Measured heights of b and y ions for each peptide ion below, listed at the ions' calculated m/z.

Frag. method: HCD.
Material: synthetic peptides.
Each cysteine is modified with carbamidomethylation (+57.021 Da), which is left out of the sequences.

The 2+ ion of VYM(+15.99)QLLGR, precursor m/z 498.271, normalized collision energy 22
175.119: 3% [y1]
232.140: 33% [y2]
263.139: 39% [b2]
345.224: 27% [y3]
367.205: 45% [y6^2]
410.174: 18% [b3]
448.737: 69% [y7^2]
458.309: 18% [y4]
538.233: 9% [b4]
586.367: 47% [y5]
651.317: 15% [b5]
733.403: 100% [y6]
764.401: 13% [b6]
821.423: 2% [b7]
896.466: 16% [y7]

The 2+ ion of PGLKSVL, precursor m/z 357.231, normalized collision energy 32
132.102: 100% [y1]
155.081: 80% [b2]
231.170: 13% [y2]
242.150: 19% [b5^2]
268.166: 58% [b3]
291.684: 11% [b6^2]
396.261: 33% [b4]
446.297: 34% [y4]
483.293: 33% [b5]
559.381: 9% [y5]
582.361: 15% [b6]
616.403: 29% [y6]

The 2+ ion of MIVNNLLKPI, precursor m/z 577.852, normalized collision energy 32
132.102: 4% [y1]
229.155: 100% [y2]
245.132: 44% [b2]
344.200: 5% [b3]
357.250: 28% [y3]
458.243: 2% [b4]
470.334: 6% [y4]
572.286: 5% [b5]
583.418: 3% [y5]
685.370: 8% [b6]
697.461: 4% [y6]
798.454: 3% [b7]
811.504: 11% [y7]
910.572: 20% [y8]
1023.656: 3% [y9]

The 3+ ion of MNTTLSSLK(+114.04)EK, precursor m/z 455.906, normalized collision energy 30
147.113: 23% [y1]
246.091: 25% [b2]
276.155: 21% [y2]
316.192: 6% [y4^2]
347.138: 10% [b3]
359.708: 2% [y5^2]
403.224: 6% [y6^2]
448.186: 10% [b4]
518.293: 100% [y3]
561.270: 3% [b5]
617.836: 2% [y10^2]
631.377: 39% [y4]
718.409: 46% [y5]
805.441: 63% [y6]
918.525: 17% [y7]
1019.573: 11% [y8]